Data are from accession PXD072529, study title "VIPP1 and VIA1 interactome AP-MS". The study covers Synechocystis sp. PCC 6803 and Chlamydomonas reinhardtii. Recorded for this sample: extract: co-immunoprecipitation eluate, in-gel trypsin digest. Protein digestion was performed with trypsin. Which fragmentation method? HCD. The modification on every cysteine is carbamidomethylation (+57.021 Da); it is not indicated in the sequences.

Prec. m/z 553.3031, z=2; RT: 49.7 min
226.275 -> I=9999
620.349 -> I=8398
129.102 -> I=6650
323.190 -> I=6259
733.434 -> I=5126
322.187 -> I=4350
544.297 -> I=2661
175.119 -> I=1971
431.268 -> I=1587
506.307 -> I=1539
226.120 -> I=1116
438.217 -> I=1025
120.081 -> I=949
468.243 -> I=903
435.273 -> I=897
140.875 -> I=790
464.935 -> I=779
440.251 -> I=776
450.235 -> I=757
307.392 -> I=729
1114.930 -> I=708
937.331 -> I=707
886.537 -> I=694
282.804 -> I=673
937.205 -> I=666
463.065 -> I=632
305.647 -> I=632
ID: EDKINAFIR
Assignment confidence: secure
Also possible: none found
Elemental formula: C49H80N14O15
Intensity explained: 39%
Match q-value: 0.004
Source protein: 60S ribosomal protein L7 (CHLRE_12g537800v5, A0A2K3D598)
Taxon: Chlamydomonas reinhardtii
Precursor neutral mass: 1104.592 Da
Annotated peaks:
- 120.081: immonium F
- 175.119: y1
- 431.268: y7^2
- 435.273: y3
- 468.243: b4-H2O
- 506.307: y4
- 544.297: parent-H2O^2
- 620.349: y5
- 733.434: y6